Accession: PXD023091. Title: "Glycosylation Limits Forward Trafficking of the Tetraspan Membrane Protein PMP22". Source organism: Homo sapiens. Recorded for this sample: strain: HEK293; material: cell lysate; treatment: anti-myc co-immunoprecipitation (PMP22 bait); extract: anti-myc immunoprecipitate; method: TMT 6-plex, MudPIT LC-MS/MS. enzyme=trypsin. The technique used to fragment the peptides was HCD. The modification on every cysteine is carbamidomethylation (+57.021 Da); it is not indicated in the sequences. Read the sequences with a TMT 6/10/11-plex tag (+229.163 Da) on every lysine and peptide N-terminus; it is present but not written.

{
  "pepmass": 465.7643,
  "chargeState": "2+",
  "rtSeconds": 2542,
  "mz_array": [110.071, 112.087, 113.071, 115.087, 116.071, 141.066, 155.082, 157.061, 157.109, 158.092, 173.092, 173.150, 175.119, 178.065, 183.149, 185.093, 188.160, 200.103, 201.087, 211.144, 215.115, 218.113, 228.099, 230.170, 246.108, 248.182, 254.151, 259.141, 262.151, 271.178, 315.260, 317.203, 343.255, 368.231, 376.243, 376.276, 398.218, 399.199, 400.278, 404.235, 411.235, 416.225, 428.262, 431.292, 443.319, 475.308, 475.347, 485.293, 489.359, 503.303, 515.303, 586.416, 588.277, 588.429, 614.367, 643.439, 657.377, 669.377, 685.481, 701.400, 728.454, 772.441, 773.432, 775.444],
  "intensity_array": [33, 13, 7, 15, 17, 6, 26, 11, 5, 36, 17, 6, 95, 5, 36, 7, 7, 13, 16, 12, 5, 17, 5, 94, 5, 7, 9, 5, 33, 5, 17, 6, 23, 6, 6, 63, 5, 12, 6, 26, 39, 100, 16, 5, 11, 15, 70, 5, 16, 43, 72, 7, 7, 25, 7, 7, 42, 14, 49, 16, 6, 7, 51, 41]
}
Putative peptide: LGDPSGR [likely]
Matched peaks:
416.225	y(4)
175.119	y(1)
230.170	whole tag
515.303	b(3)
158.092	y(1)-17
343.255	b(1)
315.260	a(1)
200.103	y(4)-17^2
112.087	Imm-R-17
399.199	y(4)-17
588.277	y(6)
400.278	b(2)
157.109	y(1)-18
215.115	y(2)-17
398.218	y(4)-18